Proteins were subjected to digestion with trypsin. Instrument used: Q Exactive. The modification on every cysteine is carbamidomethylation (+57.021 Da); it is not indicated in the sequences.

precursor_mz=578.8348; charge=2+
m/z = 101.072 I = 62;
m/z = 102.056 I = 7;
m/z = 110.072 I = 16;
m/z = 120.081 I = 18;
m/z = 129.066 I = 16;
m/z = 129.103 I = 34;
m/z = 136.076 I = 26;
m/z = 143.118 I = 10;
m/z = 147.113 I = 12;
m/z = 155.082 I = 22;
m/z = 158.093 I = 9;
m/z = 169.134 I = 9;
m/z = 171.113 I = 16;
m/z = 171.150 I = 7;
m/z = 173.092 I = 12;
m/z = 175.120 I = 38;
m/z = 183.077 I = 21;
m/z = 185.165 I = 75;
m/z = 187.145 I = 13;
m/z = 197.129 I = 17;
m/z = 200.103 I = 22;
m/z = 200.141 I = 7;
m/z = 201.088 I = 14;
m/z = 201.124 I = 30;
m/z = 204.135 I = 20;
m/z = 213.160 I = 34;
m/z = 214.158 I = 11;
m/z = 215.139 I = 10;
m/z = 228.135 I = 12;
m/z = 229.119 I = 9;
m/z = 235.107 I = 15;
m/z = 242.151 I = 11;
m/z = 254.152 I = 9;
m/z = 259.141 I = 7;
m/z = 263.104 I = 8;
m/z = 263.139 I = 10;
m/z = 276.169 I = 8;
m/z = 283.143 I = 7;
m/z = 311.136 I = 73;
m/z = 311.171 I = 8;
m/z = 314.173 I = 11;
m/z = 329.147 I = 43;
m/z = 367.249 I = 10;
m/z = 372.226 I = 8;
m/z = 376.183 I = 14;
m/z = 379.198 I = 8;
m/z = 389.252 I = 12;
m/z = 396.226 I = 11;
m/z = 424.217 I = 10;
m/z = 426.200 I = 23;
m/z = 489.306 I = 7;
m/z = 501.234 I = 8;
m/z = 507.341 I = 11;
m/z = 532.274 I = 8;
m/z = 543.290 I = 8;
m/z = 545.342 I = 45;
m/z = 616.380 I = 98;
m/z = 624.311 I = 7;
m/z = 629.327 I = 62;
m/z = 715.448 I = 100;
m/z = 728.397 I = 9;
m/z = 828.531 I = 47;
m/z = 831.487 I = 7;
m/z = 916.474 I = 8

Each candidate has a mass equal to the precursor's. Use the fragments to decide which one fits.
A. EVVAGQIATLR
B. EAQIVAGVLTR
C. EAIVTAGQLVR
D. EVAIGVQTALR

Choose B, EAQIVAGVLTR. The matched b and y ions number 3 for A, 9 for B, 3 for C and 2 for D.

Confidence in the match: 99%
Explained peaks:
y1 175.12
y2 276.17
y3 389.25
y5 545.34
y6 616.38
y7 715.45
y8 828.53
b2 201.09
b3 329.15
y1-17 158.09
y2-17 259.14
y3-17 372.23
b2-18 183.08
b3-18 311.14
b4-18 424.22
a1 102.06
a2 173.09
int. AG 129.07
int. VA-28 143.12
int. VA 171.11
int. IV-28 185.17
int. LT-28 187.15
int. LT-18 197.13
int. AQ 200.10
int. IV 213.16
int. QI-28 214.16
int. LT 215.14
int. VAG 228.14
int. QI 242.15
Q immonium 101.07